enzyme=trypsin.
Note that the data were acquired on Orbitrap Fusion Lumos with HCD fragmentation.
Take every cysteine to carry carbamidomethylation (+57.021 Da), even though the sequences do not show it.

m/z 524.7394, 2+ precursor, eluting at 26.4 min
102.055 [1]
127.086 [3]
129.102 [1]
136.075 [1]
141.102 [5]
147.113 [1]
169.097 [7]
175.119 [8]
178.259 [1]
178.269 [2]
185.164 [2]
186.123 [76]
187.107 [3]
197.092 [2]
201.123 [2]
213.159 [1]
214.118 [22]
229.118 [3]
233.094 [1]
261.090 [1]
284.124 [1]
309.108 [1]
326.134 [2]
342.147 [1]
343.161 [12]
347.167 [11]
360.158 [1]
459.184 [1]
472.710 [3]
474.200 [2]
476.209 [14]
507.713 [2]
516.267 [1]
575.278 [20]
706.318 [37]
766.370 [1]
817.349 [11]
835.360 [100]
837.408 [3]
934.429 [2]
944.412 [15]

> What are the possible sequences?
1) NVEMVEGDR	99%

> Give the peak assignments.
[(102.055, "imm. E"), (175.119, "y1"), (186.123, "a2"), (197.092, "b2-NH3"), (201.123, "int(VE-CO)"), (214.118, "b2"), (229.118, "int(VE)"), (233.094, "int(EM-CO)"), (261.090, "int(EM)"), (326.134, "b3-NH3"), (342.147, "int(VEM-H2O)"), (343.161, "b3"), (347.167, "y3"), (360.158, "int(VEM)"), (459.184, "y4-NH3"), (474.200, "b4"), (476.209, "y4"), (575.278, "y5"), (706.318, "y6"), (817.349, "y7-H2O"), (835.360, "y7"), (934.429, "y8")]